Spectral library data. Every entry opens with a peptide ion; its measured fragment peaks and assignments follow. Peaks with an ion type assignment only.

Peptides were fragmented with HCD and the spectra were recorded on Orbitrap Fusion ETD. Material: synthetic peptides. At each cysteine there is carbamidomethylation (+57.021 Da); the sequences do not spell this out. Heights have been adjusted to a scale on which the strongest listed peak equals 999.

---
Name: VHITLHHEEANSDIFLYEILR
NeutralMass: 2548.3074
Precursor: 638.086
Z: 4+
mzs: [110.071,120.081,136.076,175.119,233.165,237.134,249.159,261.159,265.118,271.177,277.154,288.202,293.113,347.200,350.219,401.287,403.741,406.196,495.234,512.324,530.330,548.780,564.354,584.300,641.320,675.831,676.343,684.836,693.394,701.407,733.343,733.841,742.349,789.885,790.386,798.892,806.477,838.476,872.426,928.966,953.546,967.514,1066.626,1483.688]
intensities: [17,309,96,59,61,119,31,32,14,16,14,37,33,30,56,107,10,20,26,11,202,33,11,39,86,25,19,36,558,18,81,96,999,17,23,266,254,10,92,23,138,13,10,14]
ion: ["Imm-H","Imm-F","Imm-Y","y1","internal IF-CO","b2","internal LY-CO","internal IF","internal YE-CO","y2-NH3","internal LY","y2","internal YE","y5^2","b3","y3","y6^2","internal LYE","b13^3","y4-H2O","y4","b9^2","b5","b10^2","b11^2","b12-H2O^2","b12-H2O^2 M+1","b12^2","y5","b6","b13-H2O^2","b13-NH3^2","b13^2","b14-H2O^2","b14-NH3^2","b14^2","y6","b7","b15^2","b16^2","y7","b8","y8","b13"]
Estimated probability: 0.99